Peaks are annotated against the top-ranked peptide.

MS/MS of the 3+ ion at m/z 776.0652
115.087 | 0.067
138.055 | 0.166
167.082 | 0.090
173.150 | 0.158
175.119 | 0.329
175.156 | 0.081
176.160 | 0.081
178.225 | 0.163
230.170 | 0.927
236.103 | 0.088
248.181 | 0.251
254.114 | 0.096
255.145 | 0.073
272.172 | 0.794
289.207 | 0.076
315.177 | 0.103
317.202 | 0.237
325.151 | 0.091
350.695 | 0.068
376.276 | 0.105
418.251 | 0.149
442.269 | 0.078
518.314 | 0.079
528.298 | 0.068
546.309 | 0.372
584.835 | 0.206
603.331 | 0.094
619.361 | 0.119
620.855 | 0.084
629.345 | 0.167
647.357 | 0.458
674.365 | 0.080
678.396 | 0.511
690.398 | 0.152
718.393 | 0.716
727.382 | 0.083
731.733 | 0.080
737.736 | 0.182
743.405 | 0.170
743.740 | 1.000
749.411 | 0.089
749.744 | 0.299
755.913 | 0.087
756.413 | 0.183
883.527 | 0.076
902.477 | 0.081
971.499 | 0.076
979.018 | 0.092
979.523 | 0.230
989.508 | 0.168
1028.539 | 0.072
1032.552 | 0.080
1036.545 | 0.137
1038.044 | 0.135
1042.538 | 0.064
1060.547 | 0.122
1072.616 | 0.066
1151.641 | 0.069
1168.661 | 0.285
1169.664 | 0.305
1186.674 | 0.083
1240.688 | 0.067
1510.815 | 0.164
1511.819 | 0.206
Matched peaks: 175.119: y1, 272.172: y2, 317.202: b1, 418.251: b2, 546.309: b3, 647.357: b4, 718.393: b5, 902.477: b7, 989.508: b8, 1060.547: b9, 255.145: y2-NH3, 883.527: y6-H3PO4, 442.269: y6-H3PO4++, 1168.661: y9-H3PO4, 584.835: y9-H3PO4++, 1510.815: y13-H3PO4, 755.913: y13-H3PO4++, 528.298: b3-H2O, 629.345: b4-H2O, 971.499: b8-H2O, 1042.538: b9-H2O, 979.018: b16-H3PO4++, 289.207: a1, 518.314: a3, 619.361: a4, 690.398: a5, 1032.552: a9, 743.405: parent-H3PO4+++, 230.170: cleaved tag, 1169.664: y9-H3PO4 13C, 1511.819: y13-H3PO4 13C
Possible peptides:
1. (+229.16)-STQTAPSSAPSTGQK(+229.16)S(+79.97)PR (confident, 99%)
Mods: a TMT 6/10/11-plex tag on the N-terminus, a TMT 6/10/11-plex tag on K15 and phosphorylation on S16; Elemental formula: C88[13C]8H163N26[15N]2O36P; Precursor mass error: +0.3 ppm; Matched intensity: 58%; Bonds covered: 10 of 17; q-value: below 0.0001; Protein match: Nuclear pore complex protein Nup214 (Nup214, Q80U93); Protein's organism: Mus musculus; Precursor neutral mass: 2325.174 Da; Residues the ladder does not order: P6-S7, P10-S16

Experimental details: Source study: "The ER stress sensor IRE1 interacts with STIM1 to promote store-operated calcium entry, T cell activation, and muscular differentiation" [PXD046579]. Organism(s): Mus musculus. Experimental condition: strain: mouse embryonic fibroblasts; material: cells; medium: 25 mM glucose medium; extract: Fe-NTA phosphopeptide enrichment; mixed genotypes: IRE1 knockout and IRE1 knockout with IRE1-HA re-expression. Digest: trypsin. Setup: Orbitrap Fusion Lumos, HCD.